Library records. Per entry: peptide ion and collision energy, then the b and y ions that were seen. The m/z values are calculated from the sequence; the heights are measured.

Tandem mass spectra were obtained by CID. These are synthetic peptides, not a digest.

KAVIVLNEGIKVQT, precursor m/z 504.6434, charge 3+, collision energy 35
-----
299.208=0.020 b3+
312.726=0.020 b6++
369.747=0.060 b7++
387.721=0.010 y7++
412.292=0.050 b4+
434.269=0.140 b8++
444.743=0.040 y8++
462.779=0.080 b9++
475.287=0.120 y4+
511.360=0.100 b5+
519.321=0.050 b10++
550.819=0.020 y10++
583.369=0.030 b11++
588.372=0.040 y5+
624.444=0.100 b6+
632.903=0.060 b12++
645.393=0.160 y6+
696.932=1.000 b13++
738.487=0.050 b7+
774.436=0.020 y7+
867.530=0.020 b8+
924.551=0.030 b9+
1037.635=0.010 b10+
-----

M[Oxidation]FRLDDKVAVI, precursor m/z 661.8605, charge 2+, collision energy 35
-----
231.170=0.020 y2+
302.207=0.040 y3+
401.276=0.020 y4+
451.212=0.070 b3+
461.726=0.050 b7++
511.260=0.230 b8++
514.809=0.050 y9++
529.371=0.090 y5+
546.779=0.490 b9++
564.296=0.220 b4+
588.343=0.020 y10++
596.313=1.000 b10++
644.398=0.240 y6+
679.323=0.160 b5+
794.350=0.200 b6+
922.445=0.110 b7+
1021.514=0.090 b8+
1092.551=0.060 b9+
-----

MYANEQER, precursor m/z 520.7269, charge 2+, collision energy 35
-----
175.119=0.180 y1+
295.111=0.280 b2+
304.162=0.080 y2+
366.148=0.190 b3+
373.675=0.030 y6++
432.220=0.120 y3+
455.207=0.200 y7++
480.191=0.220 b4+
561.263=0.110 y4+
609.234=0.070 b5+
675.306=0.290 y5+
737.292=0.050 b6+
746.343=1.000 y6+
866.335=0.080 b7+
909.406=0.210 y7+
-----

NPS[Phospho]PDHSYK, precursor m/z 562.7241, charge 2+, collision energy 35
-----
310.176=0.020 y2+
373.677=0.050 y6++
379.101=0.070 b3+
397.208=0.030 y3+
408.140=0.760 b7++
457.176=1.000 y7++
476.154=0.050 b4+
489.671=0.070 b8++
505.703=0.700 y8++
534.267=0.130 y4+
591.181=0.080 b5+
649.294=0.020 y5+
728.240=0.040 b6+
746.347=0.160 y6+
815.272=0.040 b7+
913.345=0.050 y7+
978.335=0.020 b8+
-----

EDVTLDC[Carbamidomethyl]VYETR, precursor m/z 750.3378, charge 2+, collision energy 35
-----
245.077=0.050 b2+
276.167=0.130 y2+
344.145=0.060 b3+
405.209=0.220 y3+
445.193=0.060 b4+
528.245=0.020 y8++
558.277=0.140 b5+
568.273=0.520 y4+
578.769=0.110 y9++
628.303=0.120 y10++
667.341=0.150 y5+
673.304=0.100 b6+
827.372=0.350 y6+
833.335=0.030 b7+
932.403=0.110 b8+
942.399=1.000 y7+
1055.483=0.330 y8+
1095.466=0.100 b9+
1156.530=0.390 y9+
1224.509=0.090 b10+
1255.599=0.030 y10+
1325.557=0.040 b11+
-----

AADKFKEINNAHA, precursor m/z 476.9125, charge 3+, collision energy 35
-----
143.081=0.040 b2+
227.114=0.050 y2+
258.108=0.050 b3+
263.622=0.040 y5++
298.151=0.050 y3+
320.164=0.040 y6++
384.685=0.110 y7++
386.203=0.140 b4+
395.708=0.120 b7++
412.194=0.240 y4+
448.733=0.170 y8++
452.250=0.100 b8++
509.272=0.070 b9++
522.267=0.320 y9++
526.237=0.240 y5+
533.272=0.050 b5+
566.293=0.070 b10++
586.315=0.380 y10++
601.812=0.310 b11++
639.321=0.160 y6+
643.828=1.000 y11++
661.367=0.100 b6+
670.341=0.200 b12++
679.347=0.300 y12++
768.363=0.060 y7+
790.409=0.020 b7+
896.458=0.010 y8+
1043.527=0.020 y9+
-----

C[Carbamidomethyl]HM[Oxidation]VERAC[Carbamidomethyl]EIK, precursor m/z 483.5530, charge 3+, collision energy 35
-----
147.113=0.047 y1+
260.197=0.500 y2+
298.097=0.116 b2+
389.239=0.047 y3+
445.132=0.023 b3+
450.694=0.081 b7++
453.229=0.128 y7++
502.763=0.093 y8++
530.710=0.047 b8++
544.201=0.116 b4+
576.281=0.326 y9++
595.231=1.000 b9++
620.307=0.070 y5+
644.810=0.093 y10++
651.773=0.163 b10++
673.243=0.012 b5+
-----

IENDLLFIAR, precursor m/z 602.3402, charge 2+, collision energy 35
-----
243.134=0.093 b2+
246.156=0.070 y2+
359.240=0.093 y3+
472.204=0.070 b4+
506.309=1.000 y4+
545.798=0.023 y9++
585.288=0.116 b5+
619.393=0.209 y5+
698.372=0.116 b6+
732.477=0.047 y6+
845.440=0.023 b7+
847.504=0.047 y7+
958.524=0.023 b8+
961.547=0.233 y8+
1029.562=0.023 b9+
-----

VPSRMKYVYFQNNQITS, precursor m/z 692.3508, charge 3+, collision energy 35
-----
207.098=0.045 y2+
481.268=0.060 b8++
562.800=0.075 b9++
636.334=0.045 b10++
700.363=0.045 b11++
757.385=0.030 b12++
814.406=0.060 b13++
862.460=0.015 b7+
878.435=0.582 b14++
934.977=1.000 b15++
985.501=0.179 b16++
-----